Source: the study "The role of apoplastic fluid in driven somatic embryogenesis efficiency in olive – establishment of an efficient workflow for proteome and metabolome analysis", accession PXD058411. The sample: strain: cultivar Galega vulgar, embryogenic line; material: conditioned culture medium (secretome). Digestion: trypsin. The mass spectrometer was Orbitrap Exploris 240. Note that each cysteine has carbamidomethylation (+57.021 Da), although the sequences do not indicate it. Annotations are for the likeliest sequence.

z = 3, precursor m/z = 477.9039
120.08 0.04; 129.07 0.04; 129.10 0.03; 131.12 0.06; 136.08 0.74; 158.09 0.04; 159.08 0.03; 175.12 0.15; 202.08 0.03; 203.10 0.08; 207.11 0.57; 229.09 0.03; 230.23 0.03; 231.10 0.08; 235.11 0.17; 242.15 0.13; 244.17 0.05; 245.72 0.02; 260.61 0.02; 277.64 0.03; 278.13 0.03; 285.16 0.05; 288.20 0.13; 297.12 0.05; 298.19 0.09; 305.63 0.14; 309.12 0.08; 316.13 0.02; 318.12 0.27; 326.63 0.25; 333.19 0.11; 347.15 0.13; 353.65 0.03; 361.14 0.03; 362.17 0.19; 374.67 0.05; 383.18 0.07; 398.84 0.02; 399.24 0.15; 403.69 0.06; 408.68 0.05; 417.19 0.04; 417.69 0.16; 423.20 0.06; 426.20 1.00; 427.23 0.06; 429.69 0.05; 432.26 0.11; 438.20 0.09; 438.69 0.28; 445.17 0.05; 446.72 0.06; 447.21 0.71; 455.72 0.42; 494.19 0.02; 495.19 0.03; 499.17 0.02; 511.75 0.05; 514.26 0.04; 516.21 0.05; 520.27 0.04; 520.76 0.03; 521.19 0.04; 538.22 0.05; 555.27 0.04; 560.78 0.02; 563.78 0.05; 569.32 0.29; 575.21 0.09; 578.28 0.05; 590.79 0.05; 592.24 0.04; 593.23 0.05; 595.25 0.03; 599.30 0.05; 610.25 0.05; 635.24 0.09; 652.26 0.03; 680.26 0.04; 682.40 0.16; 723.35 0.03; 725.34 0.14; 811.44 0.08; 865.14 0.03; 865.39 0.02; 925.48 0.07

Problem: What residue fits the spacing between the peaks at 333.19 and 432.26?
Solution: The residue mass of valine (V) is 99.07, which matches the gap of 99.07.

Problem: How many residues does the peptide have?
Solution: Peptide length = 13 residues.

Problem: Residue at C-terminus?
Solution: R, arginine.

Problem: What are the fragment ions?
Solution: Y immonium = 136.08, a2 = 207.11, y5 = 569.32, b2 = 235.11, y6 = 682.40, y1 = 175.12, y4 = 432.26, y3 = 333.19, y7 = 811.44, y11++ = 599.30, y11-NH3++ = 590.79, y10++ = 563.78, y5++ = 285.16, internal SNNE = 445.17, y9-NH3++ = 511.75, y9++ = 520.27, y10-NH3++ = 555.27, y1-NH3 = 158.09

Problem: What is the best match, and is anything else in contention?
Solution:
1. AYASNNEIHVSAR - 0.99

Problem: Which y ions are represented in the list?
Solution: y1, y3, y4, y5, y6, y7, y9, y10 and y11.

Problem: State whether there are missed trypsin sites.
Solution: Zero.

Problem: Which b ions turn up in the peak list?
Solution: b2.